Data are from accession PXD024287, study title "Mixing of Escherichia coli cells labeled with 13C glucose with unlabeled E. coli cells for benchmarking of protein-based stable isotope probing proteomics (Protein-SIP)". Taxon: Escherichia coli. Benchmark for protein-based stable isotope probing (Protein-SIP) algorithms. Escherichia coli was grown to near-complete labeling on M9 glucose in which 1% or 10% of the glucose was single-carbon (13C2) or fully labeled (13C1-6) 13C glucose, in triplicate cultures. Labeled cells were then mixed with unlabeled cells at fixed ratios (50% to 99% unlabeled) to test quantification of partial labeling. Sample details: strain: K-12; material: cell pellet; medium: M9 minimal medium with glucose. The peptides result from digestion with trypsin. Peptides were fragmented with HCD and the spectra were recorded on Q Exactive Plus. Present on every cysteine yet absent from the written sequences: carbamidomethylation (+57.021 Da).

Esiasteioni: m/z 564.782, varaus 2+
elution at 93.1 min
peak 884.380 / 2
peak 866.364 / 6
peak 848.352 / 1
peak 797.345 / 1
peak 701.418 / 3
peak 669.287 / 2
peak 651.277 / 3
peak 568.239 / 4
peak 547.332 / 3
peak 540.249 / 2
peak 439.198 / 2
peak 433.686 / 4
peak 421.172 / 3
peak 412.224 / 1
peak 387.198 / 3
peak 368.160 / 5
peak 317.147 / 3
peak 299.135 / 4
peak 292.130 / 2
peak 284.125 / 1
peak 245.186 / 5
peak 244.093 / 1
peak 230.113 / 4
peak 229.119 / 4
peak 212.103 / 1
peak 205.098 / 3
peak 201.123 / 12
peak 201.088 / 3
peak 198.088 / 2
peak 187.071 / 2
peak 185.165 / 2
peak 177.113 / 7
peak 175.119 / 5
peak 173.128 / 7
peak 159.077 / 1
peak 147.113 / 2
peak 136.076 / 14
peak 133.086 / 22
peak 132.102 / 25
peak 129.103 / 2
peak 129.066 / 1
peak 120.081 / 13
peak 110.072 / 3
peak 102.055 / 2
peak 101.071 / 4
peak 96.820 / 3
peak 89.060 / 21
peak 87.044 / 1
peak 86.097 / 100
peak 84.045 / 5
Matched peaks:
132.102: y1 +I
245.186: y2 +L
205.098: b2 +FG
368.160: b3 +Y
439.198: b4 +A
568.239: b5 +E
669.287: b6 +T
797.345: b7 +Q
884.380: b8 +S
651.277: b6-H2O
866.364: b8-H2O
540.249: a5
173.128: int. SL-CO
201.088: int. AE
201.123: int. SL
212.103: int. TQ-H2O
230.113: int. TQ
292.130: int. GYA
299.135: int. TQS-H2O
317.147: int. TQS
421.172: int. GYAE
84.045: immonium E-H2O
86.097: immonium L/I
101.071: immonium Q
102.055: immonium E
120.081: immonium F
136.076: immonium Y
Sequence: FGYAETQSLI
Chance of being right: 99%
Alternatives: none
Modified residues: none
Molecular formula: C52H77N11O17
Intensity explained: 72%
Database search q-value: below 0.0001
Observed mass: 1127.549 Da
Order not shown by the fragments: F1-G2